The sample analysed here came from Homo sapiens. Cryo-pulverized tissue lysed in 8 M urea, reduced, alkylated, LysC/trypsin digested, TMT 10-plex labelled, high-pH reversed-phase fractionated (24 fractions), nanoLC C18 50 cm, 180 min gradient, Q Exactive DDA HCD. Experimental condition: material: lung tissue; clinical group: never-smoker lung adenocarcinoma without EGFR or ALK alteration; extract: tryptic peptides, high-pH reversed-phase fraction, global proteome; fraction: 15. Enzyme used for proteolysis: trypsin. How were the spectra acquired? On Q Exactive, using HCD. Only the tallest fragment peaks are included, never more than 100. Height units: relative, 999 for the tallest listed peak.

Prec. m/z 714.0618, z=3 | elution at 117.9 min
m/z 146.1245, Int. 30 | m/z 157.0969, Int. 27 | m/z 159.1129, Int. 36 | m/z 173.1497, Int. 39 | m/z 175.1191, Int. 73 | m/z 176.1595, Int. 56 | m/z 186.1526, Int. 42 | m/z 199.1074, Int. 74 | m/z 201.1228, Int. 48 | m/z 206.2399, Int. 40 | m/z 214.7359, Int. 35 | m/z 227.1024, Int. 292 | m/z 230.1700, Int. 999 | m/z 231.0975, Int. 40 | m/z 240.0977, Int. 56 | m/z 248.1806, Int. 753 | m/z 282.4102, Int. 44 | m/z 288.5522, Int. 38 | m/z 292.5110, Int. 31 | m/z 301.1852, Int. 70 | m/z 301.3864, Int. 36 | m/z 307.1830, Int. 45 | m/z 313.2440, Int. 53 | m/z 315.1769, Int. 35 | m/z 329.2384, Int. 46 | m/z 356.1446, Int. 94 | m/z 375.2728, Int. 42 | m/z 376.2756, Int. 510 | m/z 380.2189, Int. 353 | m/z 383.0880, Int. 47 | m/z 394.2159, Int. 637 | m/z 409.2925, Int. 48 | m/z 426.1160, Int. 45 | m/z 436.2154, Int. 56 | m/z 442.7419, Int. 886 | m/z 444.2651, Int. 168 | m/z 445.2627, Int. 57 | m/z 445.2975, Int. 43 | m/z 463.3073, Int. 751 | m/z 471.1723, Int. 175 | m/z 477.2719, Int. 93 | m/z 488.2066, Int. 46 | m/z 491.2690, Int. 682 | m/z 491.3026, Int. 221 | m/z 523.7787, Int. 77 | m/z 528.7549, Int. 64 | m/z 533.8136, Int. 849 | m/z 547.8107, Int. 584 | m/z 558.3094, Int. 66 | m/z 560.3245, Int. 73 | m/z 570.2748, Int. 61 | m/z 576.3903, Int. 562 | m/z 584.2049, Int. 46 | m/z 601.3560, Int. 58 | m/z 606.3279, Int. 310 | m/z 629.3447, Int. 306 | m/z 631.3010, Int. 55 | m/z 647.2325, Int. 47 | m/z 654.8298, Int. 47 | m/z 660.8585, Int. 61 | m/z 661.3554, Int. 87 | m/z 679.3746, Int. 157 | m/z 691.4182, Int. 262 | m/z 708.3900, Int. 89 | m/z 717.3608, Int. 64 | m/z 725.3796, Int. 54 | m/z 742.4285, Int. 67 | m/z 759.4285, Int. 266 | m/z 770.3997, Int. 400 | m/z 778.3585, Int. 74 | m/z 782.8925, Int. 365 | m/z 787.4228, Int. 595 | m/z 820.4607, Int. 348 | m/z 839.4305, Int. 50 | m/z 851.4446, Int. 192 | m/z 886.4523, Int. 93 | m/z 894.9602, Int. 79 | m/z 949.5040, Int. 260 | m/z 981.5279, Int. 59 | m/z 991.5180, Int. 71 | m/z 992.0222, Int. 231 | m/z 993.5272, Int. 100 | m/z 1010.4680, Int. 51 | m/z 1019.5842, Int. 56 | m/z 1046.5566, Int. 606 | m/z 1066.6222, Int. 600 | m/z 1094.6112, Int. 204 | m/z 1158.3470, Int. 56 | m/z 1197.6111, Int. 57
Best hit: (tmt)-QSRGEPPLPEEDLSK(tmt)
Conf.: confident
Mods: a TMT 6/10/11-plex tag on the N-terminus and a TMT 6/10/11-plex tag on K15; Calculated mass: 2139.1577 Da; Precursor error: +2.7 ppm; Bonds covered: 12 of 14; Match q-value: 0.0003; Taxon: Homo sapiens; Residues whose order the peaks leave open: Q1-S2, G4-E5
Identified fragments:
intact tag: 230.1700
b6 2+: 442.7419
y2: 463.3073
b7 2+: 491.2690
b5 2+: 394.2159
y7: 1046.5566
a8: 1066.6222
b5: 787.4228
b8 2+: 547.8107
y3: 576.3903
y1: 376.2756
b12 2+: 782.8925
y5: 820.4607
int(EP): 227.1024
a5: 759.4285
y4: 691.4182
y6: 949.5040
b8: 1094.6112
int(PEED): 471.1723
int(PEE): 356.1446
precursor-NH3 3+: 708.3900
b10 2+ isotope: 661.3554
y7 2+: 523.7787
int(EP-CO): 199.1074
b3 2+: 301.1852
b10 2+: 660.8585
b7: 981.5279
b3: 601.3560
b2: 445.2627
b11 2+: 725.3796
b13 2+: 839.4305
int(LS): 201.1228
y2-H2O: 445.2975